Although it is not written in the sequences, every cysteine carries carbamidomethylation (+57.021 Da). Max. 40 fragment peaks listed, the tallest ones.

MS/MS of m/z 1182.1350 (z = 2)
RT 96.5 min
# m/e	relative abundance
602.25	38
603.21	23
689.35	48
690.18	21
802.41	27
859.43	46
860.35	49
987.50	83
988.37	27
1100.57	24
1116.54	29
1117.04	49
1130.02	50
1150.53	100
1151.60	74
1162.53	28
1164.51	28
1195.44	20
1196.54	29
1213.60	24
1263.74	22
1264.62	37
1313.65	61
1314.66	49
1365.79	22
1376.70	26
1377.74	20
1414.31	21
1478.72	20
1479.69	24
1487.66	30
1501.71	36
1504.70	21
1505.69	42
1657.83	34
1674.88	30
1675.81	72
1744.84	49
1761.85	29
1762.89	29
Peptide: IISSIEELNTIYGAGLSPASVTK, 90%
Chemical formula: C105H175N25O36; Precursor mass error: -3.3 ppm; Matched intensity: 59%; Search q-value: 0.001; Precursor neutral mass: 2362.255 Da; Residues the ladder does not order: I1-L8, N9-T10, G13-A14, P18-K23
Marked peaks:
602.25  y6
689.35  y7
690.18  y7 13C
802.41  y8
859.43  y9
987.50  y11
988.37  y11 13C
1100.57  b10
1116.54  y22-H2O²⁺
1150.53  y12
1151.60  y12 13C
1196.54  b11-NH3
1213.60  b11
1263.74  y13
1376.70  b12
1377.74  b12 13C
1478.72  y15
1487.66  b14-NH3
1504.70  b14
1657.83  b16-NH3
1674.88  b16
1744.84  b17-NH3
1761.85  b17
1762.89  b17 13C

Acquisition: Organism(s): Rhizobium cf. leguminosarum. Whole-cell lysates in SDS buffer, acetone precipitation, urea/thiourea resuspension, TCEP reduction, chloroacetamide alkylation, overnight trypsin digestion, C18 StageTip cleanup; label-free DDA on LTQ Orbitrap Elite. Experimental condition: material: whole cell lysate; treatment: sulfoquinovose. Digest: trypsin. The peptide ions were fragmented by CID; the mass spectrometer was LTQ Orbitrap Elite. The fragment scans are low resolution (about ±0.5 m/z).